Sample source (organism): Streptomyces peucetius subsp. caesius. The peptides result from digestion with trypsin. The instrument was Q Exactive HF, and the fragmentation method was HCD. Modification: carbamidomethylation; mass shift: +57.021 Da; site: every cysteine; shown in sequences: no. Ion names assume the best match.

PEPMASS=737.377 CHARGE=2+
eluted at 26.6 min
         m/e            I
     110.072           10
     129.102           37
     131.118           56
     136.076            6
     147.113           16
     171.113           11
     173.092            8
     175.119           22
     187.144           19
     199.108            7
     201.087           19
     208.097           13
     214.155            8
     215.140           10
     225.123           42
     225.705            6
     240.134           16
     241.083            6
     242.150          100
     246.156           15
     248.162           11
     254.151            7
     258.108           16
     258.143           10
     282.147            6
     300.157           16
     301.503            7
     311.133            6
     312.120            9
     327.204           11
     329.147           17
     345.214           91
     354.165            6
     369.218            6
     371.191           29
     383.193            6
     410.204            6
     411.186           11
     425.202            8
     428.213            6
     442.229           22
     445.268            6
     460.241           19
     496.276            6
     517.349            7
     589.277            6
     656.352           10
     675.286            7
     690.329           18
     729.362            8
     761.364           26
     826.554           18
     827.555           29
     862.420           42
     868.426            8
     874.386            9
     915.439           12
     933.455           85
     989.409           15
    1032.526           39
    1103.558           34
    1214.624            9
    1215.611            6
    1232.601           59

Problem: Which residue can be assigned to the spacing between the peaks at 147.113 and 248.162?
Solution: A difference of 101.049 is observed; it matches threonine (T), residue mass 101.048.

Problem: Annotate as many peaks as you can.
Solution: 242.150 b2; 345.214 y3; 933.455 y9; 1232.601 y12; 862.420 y8; 225.123 b2-NH3; 1032.526 y10; 129.102 y1-H2O; 1103.558 y11; 371.191 b3; 761.364 y7; 442.229 b4; 201.087 int(EA); 460.241 y4; 690.329 y6; 329.147 int(QEA); 300.157 int(EAV); 147.113 y1; 258.108 int(QE); 915.439 y9-H2O; 248.162 y2; 171.113 int(AV); 327.204 y3-H2O; 214.155 a2; 173.092 int(AT); 425.202 b4-NH3; 199.108 int(PT); 589.277 y5; 311.133 int(QEA-H2O); 282.147 int(EAV-H2O); 354.165 b3-NH3; 428.213 int(QEAV)

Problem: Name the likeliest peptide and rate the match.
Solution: LQEAVATATEDPTK (near certain)

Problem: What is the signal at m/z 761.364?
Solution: At m/z 761.364: y7, corresponding to the last 7 residues (ATEDPTK), charge 1+.

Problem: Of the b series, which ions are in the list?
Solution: b2, b3 and b4.